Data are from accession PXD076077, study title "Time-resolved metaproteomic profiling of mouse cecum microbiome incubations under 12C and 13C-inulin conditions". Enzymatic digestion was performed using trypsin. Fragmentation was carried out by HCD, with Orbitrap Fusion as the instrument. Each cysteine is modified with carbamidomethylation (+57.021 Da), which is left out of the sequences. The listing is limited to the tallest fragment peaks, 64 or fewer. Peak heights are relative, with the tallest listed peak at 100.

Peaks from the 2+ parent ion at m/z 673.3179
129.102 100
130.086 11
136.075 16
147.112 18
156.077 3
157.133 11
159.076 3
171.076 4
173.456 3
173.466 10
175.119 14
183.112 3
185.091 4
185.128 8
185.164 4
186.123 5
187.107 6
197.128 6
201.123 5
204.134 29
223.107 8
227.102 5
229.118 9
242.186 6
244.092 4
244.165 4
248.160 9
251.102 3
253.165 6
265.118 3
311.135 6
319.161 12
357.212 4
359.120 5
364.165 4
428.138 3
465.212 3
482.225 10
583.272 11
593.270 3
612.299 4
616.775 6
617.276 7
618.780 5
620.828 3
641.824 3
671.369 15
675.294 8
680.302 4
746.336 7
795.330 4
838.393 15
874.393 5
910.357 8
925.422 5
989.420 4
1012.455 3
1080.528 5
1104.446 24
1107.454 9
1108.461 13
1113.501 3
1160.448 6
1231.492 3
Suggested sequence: LKDDQYTYDGK
Confidence in the match: 99%
Molecular formula: C59H88N14O22
Precursor mass error: +1.1 ppm
Share of listed intensity explained: 52%
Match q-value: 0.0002
Precursor neutral mass: 1344.621 Da
Order not fixed by the main ion series: none
Matched peaks:
129.102 100 y1-H2O
130.086 11 y1-NH3
136.075 16 immonium Y
147.112 18 y1
156.077 3 unassigned
157.133 11 unassigned
159.076 3 unassigned
171.076 4 unassigned
173.456 3 unassigned
173.466 10 unassigned
175.119 14 unassigned
183.112 3 unassigned
185.091 4 unassigned
185.128 8 unassigned
185.164 4 unassigned
186.123 5 y2-H2O
187.107 6 y2-NH3
197.128 6 unassigned
201.123 5 unassigned
204.134 29 y2
223.107 8 unassigned
227.102 5 unassigned
229.118 9 unassigned
242.186 6 b2
244.092 4 unassigned
244.165 4 unassigned
248.160 9 unassigned
251.102 3 unassigned
253.165 6 unassigned
265.118 3 unassigned
311.135 6 unassigned
319.161 12 y3
357.212 4 b3
359.120 5 internal DDQ
364.165 4 unassigned
428.138 3 unassigned
465.212 3 unassigned
482.225 10 y4
583.272 11 y5
593.270 3 unassigned
612.299 4 unassigned
616.775 6 y10^2+
617.276 7 y10^2+ isotope
618.780 5 unassigned
620.828 3 unassigned
641.824 3 unassigned
671.369 15 unassigned
675.294 8 unassigned
680.302 4 unassigned
746.336 7 y6
795.330 4 unassigned
838.393 15 unassigned
874.393 5 y7
910.357 8 unassigned
925.422 5 unassigned
989.420 4 y8
1012.455 3 unassigned
1080.528 5 unassigned
1104.446 24 y9
1107.454 9 unassigned
1108.461 13 unassigned
1113.501 3 unassigned
1160.448 6 unassigned
1231.492 3 unassigned